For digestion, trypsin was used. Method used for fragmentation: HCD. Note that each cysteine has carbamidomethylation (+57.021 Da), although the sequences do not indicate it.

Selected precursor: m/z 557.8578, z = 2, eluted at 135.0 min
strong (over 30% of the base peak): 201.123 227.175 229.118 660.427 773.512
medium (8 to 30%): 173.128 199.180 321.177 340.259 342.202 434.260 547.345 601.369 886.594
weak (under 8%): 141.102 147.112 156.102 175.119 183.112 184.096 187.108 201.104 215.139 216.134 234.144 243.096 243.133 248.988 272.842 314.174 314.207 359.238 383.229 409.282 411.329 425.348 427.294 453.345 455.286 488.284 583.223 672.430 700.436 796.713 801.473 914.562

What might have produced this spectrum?
DIIIIILSSK
Reliability: confident

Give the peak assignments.
201.123 -> a2, 229.118 -> b2, 660.427 -> y6, 773.512 -> y7, 227.175 -> internal II, 342.202 -> b3, 321.177 -> y3, 886.594 -> y8, 199.180 -> internal II-CO, 547.345 -> y5, 434.260 -> y4, 340.259 -> internal III, 455.286 -> b4, 234.144 -> y2, 453.345 -> internal IIII, 314.207 -> a3, 147.112 -> y1, 216.134 -> y2-H2O

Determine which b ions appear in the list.
b2, b3 and b4.

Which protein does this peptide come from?
Flagellar protein FliL (B9G79_02800, A0A1Z3ND25, Bdellovibrio bacteriovorus), residues 131 to 140; it is shared, with other genes numbering 2.